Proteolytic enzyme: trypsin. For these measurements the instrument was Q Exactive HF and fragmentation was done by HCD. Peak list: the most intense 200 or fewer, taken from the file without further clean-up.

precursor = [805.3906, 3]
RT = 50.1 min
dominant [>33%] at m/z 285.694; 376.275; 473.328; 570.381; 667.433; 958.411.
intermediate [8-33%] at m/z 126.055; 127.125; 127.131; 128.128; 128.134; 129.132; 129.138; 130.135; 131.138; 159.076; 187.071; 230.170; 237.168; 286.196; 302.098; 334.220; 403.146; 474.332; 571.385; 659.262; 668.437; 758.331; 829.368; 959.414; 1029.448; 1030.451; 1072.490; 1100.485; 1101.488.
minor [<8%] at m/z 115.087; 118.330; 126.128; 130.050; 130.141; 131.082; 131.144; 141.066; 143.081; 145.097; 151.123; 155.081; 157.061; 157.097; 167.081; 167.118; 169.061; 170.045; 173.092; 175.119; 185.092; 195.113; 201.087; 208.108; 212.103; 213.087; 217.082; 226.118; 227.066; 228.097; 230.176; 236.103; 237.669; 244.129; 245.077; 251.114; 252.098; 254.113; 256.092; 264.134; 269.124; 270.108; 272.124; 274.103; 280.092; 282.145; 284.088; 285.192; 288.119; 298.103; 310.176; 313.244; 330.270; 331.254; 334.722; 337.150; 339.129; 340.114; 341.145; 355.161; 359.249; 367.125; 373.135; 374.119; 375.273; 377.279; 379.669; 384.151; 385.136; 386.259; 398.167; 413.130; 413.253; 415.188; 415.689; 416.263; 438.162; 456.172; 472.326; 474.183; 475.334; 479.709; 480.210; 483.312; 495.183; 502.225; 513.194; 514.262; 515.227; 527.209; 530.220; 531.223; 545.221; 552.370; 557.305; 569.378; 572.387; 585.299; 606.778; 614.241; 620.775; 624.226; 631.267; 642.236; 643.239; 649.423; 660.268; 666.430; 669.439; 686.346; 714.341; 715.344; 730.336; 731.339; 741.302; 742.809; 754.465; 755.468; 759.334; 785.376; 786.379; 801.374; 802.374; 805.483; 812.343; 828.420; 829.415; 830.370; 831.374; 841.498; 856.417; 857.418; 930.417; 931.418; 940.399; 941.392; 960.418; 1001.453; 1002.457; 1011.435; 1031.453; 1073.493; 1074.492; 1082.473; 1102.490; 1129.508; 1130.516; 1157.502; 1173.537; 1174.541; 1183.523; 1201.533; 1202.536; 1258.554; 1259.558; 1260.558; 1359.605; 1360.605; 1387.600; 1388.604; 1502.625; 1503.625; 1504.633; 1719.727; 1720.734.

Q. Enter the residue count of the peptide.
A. 21 amino acid residues.

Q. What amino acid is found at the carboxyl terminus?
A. K, lysine.

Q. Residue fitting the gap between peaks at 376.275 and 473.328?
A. Gap 97.053: proline (P), residue mass 97.053.

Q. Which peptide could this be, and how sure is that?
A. [Acetyl]-SDEREVAEAATGEDASSPPPK[TMT6plex]
Chance of being right: 0.99
Alternatives: none found

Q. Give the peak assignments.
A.
473.328: y2
570.381: y3
667.433: y4
376.275: y1
285.694: y3²⁺
958.411: b8
1029.448: b9
334.220: y4²⁺
1100.485: b10
959.414: b8+i
758.331: b6
668.437: y4+i
571.385: y3+i
829.368: b7
230.170: tag ion
474.332: y2+i
237.168: y2²⁺
1072.490: a10
159.076: internal TG
187.071: internal GE
1030.451: b9+i
129.138: reporter
659.262: b5
127.125: reporter
286.196: y3²⁺+i
403.146: internal TGED
127.131: reporter
129.132: reporter
130.135: reporter
128.128: reporter
302.098: internal GED
128.134: reporter
131.138: reporter
1101.488: b10+i
130.141: reporter
930.417: a8
195.113: internal PP
642.236: b5-NH3
245.077: b2
131.144: reporter
377.279: y1+i
754.465: y5
157.097: internal SP-CO
167.118: internal PP-CO
201.087: internal AE
334.722: y4²⁺+i
830.370: b7+i
1073.493: a10+i
288.119: internal TGE
730.336: a6
126.128: reporter
1502.625: b14
1001.453: a9
141.066: internal TG-H2O
185.092: internal SP
1258.554: b12
530.220: b4
227.066: b2-H2O
801.374: a7
631.267: a5
552.370: y3-H2O
415.188: b7²⁺
173.092: internal AT
256.092: internal DAS-H2O
226.118: internal AAT-H2O
759.334: b6+i
841.498: y6
1173.537: a11
479.709: b8²⁺
1503.625: b14+i
1201.533: b11
513.194: b4-NH3
931.418: a8+i
155.081: internal AT-H2O
270.108: internal TGE-H2O
741.302: b6-NH3
237.669: y2²⁺+i
643.239: b5-NH3+i
1259.558: b12+i
1183.523: b11-H2O
1002.457: a9+i
284.088: internal GED-H2O
1202.536: b11+i
755.468: y5+i
1387.600: b13
960.418: b8+2i
669.439: y4+2i
1174.541: a11+i
660.268: b5+i
1359.605: a13
264.134: internal SPP-H2O
1031.453: b9+2i
374.119: b3
254.113: internal AEA-H2O
272.124: internal AEA
169.061: internal GE-H2O
480.210: b8²⁺+i
131.082: internal TG-CO
282.145: internal SPP
244.129: internal AAT
515.227: b9²⁺
1360.605: a13+i
115.087: internal AA-CO
373.135: internal GEDA
379.669: b6²⁺
1074.492: a10+2i
145.097: internal AT-CO
1388.604: b13+i
620.775: b12-H2O²⁺
1102.490: b10+2i
359.249: y1-NH3
812.343: b7-NH3
274.103: internal DAS
217.082: a2
802.374: a7+i
941.392: b8-NH3
831.374: b7+2i
572.387: y3+2i
742.809: b14-H2O²⁺
415.689: b7²⁺+i
731.339: a6+i
514.262: internal EREV
649.423: y4-H2O
1504.633: b14+2i
475.334: y2+2i
167.081: internal SP-H2O
1082.473: b10-H2O
940.399: b8-H2O
1260.558: b12+2i
1011.435: b9-H2O
531.223: b4+i
143.081: internal AA
502.225: a4

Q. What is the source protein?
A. Synaptic vesicle membrane protein VAT-1 homolog (VAT1, Q99536), residues 2 to 22.

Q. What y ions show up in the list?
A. y1, y2, y3, y4, y5 and y6.

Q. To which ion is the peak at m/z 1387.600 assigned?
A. It is b13 at m/z 1387.600: the first 13 residues (SDEREVAEAATGE), charge 1+.